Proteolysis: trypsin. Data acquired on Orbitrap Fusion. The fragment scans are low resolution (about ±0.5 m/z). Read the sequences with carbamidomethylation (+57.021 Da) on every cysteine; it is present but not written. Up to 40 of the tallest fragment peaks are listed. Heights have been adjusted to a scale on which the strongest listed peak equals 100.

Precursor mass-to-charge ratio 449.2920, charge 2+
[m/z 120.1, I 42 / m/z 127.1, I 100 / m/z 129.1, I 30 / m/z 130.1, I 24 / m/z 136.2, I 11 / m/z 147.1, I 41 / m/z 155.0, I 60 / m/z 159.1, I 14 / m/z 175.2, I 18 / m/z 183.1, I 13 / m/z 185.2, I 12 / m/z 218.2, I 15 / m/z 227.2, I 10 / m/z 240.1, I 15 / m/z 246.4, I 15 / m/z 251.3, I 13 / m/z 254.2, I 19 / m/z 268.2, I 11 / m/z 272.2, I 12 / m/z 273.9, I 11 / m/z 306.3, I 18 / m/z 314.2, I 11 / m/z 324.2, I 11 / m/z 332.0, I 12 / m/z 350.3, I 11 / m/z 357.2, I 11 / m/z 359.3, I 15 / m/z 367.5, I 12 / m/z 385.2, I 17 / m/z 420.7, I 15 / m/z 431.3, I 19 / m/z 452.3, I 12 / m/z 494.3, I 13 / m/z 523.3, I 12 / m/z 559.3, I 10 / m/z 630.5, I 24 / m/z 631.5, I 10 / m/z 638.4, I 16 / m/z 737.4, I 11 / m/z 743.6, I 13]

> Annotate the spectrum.
mz,ion
147.1,y(1) +K
246.4,y(2) +V
359.3,y(3) +L
559.3,y(5) +TV
630.5,y(6) +A
743.6,y(7) +I
155.0,b(2) +GP
268.2,b(3) +I
129.1,y(1)-H2O
127.1,a(2)
240.1,a(3)
631.5,y(6) isotope

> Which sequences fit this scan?
GPIATVLVK
Assignment confidence: very high

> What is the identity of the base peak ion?
The peak at m/z 127.1 is assigned to a(2), which represents the first 2 residues (GP), charge 1+, minus CO.